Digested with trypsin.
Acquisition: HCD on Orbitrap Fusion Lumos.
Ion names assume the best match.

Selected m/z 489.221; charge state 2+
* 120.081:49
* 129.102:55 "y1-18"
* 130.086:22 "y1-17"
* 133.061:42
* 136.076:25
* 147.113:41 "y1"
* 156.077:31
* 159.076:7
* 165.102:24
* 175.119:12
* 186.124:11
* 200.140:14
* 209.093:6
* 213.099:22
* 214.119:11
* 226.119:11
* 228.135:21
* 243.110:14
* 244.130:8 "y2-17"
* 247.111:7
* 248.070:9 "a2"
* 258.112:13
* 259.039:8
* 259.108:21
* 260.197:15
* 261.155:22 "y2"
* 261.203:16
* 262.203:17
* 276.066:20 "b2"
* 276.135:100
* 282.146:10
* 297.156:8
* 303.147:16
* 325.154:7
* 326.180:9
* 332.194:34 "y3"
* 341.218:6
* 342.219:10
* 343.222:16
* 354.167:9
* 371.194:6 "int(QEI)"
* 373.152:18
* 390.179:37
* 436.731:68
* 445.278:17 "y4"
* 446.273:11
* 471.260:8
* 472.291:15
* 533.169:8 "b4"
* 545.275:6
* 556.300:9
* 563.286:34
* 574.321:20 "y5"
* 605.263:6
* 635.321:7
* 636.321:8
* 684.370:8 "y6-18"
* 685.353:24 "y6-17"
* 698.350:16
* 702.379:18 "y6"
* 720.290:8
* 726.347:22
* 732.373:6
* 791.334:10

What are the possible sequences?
{"DC(+57.02)QEIANK": "almost certain"}

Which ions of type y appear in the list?
y1, y2, y3, y4, y5 and y6.

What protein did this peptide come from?
Fibrinogen gamma chain (Fgg, Q8VCM7), residues 177 to 184.

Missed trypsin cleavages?
Missed sites: 0.